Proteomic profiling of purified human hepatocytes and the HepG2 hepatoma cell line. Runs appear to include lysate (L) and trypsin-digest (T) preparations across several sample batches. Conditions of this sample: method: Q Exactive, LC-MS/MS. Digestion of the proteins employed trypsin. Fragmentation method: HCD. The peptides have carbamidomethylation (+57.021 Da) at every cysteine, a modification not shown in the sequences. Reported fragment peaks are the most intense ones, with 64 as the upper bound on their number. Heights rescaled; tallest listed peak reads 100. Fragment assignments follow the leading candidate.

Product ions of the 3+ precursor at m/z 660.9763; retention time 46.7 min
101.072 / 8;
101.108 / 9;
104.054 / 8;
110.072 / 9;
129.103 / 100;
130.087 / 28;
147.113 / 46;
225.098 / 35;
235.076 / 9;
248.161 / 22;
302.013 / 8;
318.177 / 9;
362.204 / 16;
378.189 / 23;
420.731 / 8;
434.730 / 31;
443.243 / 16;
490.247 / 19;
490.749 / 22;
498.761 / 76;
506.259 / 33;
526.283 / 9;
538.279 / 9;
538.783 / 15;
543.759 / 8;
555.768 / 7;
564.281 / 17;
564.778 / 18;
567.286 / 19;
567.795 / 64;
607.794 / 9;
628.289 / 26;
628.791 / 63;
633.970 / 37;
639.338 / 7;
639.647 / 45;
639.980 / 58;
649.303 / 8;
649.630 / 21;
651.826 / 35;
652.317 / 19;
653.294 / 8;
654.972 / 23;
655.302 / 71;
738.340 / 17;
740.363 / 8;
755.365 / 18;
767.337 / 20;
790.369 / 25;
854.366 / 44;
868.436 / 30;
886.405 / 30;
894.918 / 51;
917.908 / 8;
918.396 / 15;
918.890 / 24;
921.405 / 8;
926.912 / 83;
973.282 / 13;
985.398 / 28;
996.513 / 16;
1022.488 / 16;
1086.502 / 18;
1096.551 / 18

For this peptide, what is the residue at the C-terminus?
Lysine [K].

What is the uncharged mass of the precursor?
1979.907 Da, obtained as 3 × (m/z − 1.00728).

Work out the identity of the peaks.
147.113: y1, 248.161: y2, 362.204: y3, 506.259: y5, 653.294: y6, 767.337: y7, 854.366: y8, 926.912: y16(2+), 755.365: b6, 378.189: b6(2+), 434.730: b7(2+), 996.513: b8, 498.761: b8(2+), 564.281: b9(2+), 607.794: b10(2+), 738.340: b12(2+), 917.908: b16(2+), 129.103: y1-H2O, 130.087: y1-NH3, 790.369: y8-CH4SO, 921.405: y9-CH4SO, 894.918: y16-CH4SO(2+), 918.396: y16-NH3(2+), 490.247: b8-NH3(2+), 555.768: b9-NH3(2+), 101.108: a1, 639.647: prec-CH4SO(3+), 654.972: prec-H2O(3+), 655.302: prec-NH3(3+), 740.363: internal PDREEI, 101.072: immonium Q, 104.054: immonium M, 490.749: b8-NH3(2+) 13C, 564.778: b9(2+) 13C, 639.980: prec-CH4SO(3+) 13C, 918.890: y16-NH3(2+) 13C

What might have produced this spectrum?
{"KPDREEIQMSNM(ox)GSNTK": "almost certain"}

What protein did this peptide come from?
Catenin delta-1 (CTNND1, O60716), residues 882 to 898.

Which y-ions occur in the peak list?
y1, y2, y3, y5, y6, y7, y8 and y16.

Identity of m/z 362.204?
m/z 362.204, ion y3, the last 3 residues (NTK), charge 1+.

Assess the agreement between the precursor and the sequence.
The deviation from the calculated m/z of 660.9753 is +1.5 ppm.